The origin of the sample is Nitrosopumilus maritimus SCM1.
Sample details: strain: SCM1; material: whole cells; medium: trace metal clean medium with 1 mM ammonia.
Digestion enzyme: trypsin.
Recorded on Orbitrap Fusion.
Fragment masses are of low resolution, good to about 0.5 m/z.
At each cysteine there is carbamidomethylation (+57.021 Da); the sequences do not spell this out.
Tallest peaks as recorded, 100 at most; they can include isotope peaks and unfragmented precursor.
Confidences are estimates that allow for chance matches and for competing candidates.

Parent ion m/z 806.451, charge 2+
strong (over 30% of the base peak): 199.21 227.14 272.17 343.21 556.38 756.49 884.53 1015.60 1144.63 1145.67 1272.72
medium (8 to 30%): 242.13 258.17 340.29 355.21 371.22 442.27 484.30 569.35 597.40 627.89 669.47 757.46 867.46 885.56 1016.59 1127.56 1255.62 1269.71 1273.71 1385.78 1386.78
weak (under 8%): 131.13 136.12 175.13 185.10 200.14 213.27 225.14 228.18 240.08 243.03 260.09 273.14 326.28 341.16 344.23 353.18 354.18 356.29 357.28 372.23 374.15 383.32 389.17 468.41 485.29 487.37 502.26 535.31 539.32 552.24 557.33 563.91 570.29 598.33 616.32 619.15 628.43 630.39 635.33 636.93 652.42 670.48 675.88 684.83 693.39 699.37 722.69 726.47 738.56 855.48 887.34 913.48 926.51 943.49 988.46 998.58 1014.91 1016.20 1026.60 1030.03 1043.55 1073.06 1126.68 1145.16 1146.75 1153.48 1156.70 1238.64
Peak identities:
175.13 → y1
272.17 → y2
343.21 → y3
442.27 → y4
556.38 → y5
669.47 → y6
756.49 → y7
884.53 → y8
1015.60 → y9
1144.63 → y10
1272.72 → y11
636.93 → y11 2+
1385.78 → y12
693.39 → y12 2+
227.14 → b2
340.29 → b3
468.41 → b4
597.40 → b5
943.49 → b8
1269.71 → b11
326.28 → y3-NH3
539.32 → y5-NH3
652.42 → y6-NH3
738.56 → y7-H2O
867.46 → y8-NH3
998.58 → y9-NH3
1126.68 → y10-H2O
1127.56 → y10-NH3
1255.62 → y11-NH3
627.89 → y11-H2O 2+
926.51 → b8-NH3
199.21 → a2
569.35 → a5
557.33 → y5 isotope
598.33 → b5 isotope
670.48 → y6 isotope
757.46 → y7 isotope
885.56 → y8 isotope
1273.71 → y11 isotope
1386.78 → y12 isotope
Assignment: LLLQEMQSLNVAPR
Probability correct: 0.99
Order taken from the database: none